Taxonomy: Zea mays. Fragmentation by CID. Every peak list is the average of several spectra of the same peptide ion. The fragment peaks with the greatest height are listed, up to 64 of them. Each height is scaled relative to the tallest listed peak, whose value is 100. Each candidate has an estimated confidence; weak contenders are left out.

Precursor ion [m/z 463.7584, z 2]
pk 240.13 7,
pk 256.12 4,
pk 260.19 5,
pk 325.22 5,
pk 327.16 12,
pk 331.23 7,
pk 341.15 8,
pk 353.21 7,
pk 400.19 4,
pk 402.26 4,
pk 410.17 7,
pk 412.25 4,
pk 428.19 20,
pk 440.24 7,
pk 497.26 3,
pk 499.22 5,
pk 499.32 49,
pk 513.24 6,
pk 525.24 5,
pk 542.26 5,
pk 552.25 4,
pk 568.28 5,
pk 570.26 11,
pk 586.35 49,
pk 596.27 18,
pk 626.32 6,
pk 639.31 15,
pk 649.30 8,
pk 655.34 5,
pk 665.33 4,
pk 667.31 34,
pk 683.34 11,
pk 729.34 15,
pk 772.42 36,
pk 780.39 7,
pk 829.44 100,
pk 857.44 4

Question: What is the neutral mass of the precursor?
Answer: 925.502 Da = 2 × (m/z − 1.00728).

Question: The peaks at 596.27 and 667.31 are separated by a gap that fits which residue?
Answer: Observed difference: 71.04. Matching residue: alanine (A). Residue mass: 71.04.

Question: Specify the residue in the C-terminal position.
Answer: That is lysine (K).

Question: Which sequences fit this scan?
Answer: PGWSPAAIK
ID confidence: 0.99

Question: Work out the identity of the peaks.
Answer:
int(PAA): 240.13
int(SPA): 256.12
y2: 260.19
int(SPAA): 327.16
y3: 331.23
b3: 341.15
int(PAAI): 353.21
a4: 400.19
y4: 402.26
b4-H2O: 410.17
b4: 428.19
y5: 499.32
b5: 525.24
a6: 568.28
y6: 586.35
b6: 596.27
a7: 639.31
b7-H2O: 649.30
b7: 667.31
y7: 772.42
b8: 780.39
y8: 829.44

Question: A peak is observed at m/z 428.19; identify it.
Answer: Peak at m/z 428.19, assigned b4: the first 4 residues (PGWS), charge 1+.

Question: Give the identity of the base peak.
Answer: Identity of m/z 829.44: y8 - the last 8 residues (GWSPAAIK), charge 1+.

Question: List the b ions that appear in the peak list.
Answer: b3, b4, b5, b6, b7 and b8.